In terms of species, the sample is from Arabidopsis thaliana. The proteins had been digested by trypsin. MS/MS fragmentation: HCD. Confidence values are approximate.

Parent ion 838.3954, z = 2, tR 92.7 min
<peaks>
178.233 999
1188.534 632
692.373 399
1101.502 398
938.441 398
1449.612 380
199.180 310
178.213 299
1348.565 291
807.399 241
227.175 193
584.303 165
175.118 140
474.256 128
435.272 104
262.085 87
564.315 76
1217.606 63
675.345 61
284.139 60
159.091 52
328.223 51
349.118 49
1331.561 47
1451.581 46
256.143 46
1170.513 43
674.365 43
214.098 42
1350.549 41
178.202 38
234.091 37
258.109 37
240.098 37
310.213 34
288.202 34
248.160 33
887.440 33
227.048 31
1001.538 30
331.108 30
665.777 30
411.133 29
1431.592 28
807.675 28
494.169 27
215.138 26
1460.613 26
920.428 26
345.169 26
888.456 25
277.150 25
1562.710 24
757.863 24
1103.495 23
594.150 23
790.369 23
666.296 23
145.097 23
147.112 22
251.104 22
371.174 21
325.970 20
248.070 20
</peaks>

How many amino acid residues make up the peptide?
Residue count: 13.

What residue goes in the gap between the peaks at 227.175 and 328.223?
It works out to 101.048, which fits threonine (T) (residue mass 101.048).

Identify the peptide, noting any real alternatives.
LLTC[Carbamidomethyl]SYMDQEFIR 99%

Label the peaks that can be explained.
175.118 = y1, 288.202 = y2, 435.272 = y3, 564.315 = y4, 692.373 = y5, 807.399 = y6, 938.441 = y7, 1101.502 = y8, 1188.534 = y9, 1348.565 = y10, 1449.612 = y11, 1562.710 = y12, 227.175 = b2, 328.223 = b3, 674.365 = y5-H2O, 675.345 = y5-NH3, 790.369 = y6-NH3, 920.428 = y7-H2O, 1170.513 = y9-H2O, 665.777 = y10-H2O++, 1431.592 = y11-H2O, 310.213 = b3-H2O, 199.180 = a2, 215.138 = int(LT), 234.091 = int(TC[Carbamidomethyl]-CO), 240.098 = int(QE-H2O), 248.070 = int(C[Carbamidomethyl]S), 251.104 = int(SY), 258.109 = int(QE), 262.085 = int(TC[Carbamidomethyl]), 331.108 = int(TC[Carbamidomethyl]S-H2O), 349.118 = int(TC[Carbamidomethyl]S), 411.133 = int(C[Carbamidomethyl]SY)

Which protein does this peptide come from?
Histone chaperone ASF1B (ASF1B, Q9LS09), residues 96 to 108.

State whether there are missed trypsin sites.
No, none.